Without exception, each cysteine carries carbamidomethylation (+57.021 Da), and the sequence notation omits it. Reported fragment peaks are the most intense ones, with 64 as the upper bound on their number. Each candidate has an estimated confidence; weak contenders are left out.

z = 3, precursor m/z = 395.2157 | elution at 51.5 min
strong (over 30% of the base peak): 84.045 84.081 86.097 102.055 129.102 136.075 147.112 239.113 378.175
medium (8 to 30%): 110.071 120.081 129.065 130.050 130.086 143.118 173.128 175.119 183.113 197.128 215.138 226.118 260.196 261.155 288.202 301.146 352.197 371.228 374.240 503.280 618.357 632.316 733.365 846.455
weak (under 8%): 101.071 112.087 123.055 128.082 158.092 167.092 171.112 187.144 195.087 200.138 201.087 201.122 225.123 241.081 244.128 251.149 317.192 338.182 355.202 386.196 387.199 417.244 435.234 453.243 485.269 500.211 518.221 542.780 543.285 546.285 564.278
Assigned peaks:
147.112: y1 +K
261.155: y2 +N
374.240: y3 +L
503.280: y4 +E
632.316: y5 +E
733.365: y6 +T
846.455: y7 +L
542.780: y9²⁺ +TH
201.122: b2 +VT
338.182: b3 +H
129.102: y1-H2O
130.086: y1-NH3
244.128: y2-NH3
485.269: y4-H2O
183.113: b2-H2O
453.243: b8-H2O²⁺
173.128: a2
352.197: int. THL
84.045: immonium E-H2O
84.081: immonium K-NH3
86.097: immonium L/I
102.055: immonium E
110.071: immonium H
543.285: y9²⁺ iso1
Best candidate: VTHLTEELNK (confident)
PTMs: none | Chemical formula: C51H86N14O18 | Calculated monoisotopic mass: 1182.6245 Da | Matched intensity: 58% | Bonds covered: 9 of 9 | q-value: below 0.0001 | Protein: Early endosome antigen 1 (EEA1, A0A5F7ZEM7) | Residues: 235-244 | Precursor neutral mass: 1182.625 Da | Order taken from the database: none

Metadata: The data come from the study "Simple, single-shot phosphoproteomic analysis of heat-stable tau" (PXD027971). The study covers Macaca mulatta and Rattus norvegicus. Heat-stable (boiled, high salt, beta-mercaptoethanol) brain lysate; DTT or TCEP reduction, iodoacetamide alkylation, trypsin digestion, C18 desalting; total or TiO2-enriched phosphopeptides; nanoAcquity C18 140 min gradient, Q Exactive Plus, top-20 DDA HCD. The sample: material: dorsolateral prefrontal cortex; time: 7 years of age; age group: young; extract: heat-stable fraction, total lysate (unenriched). Protease used: trypsin.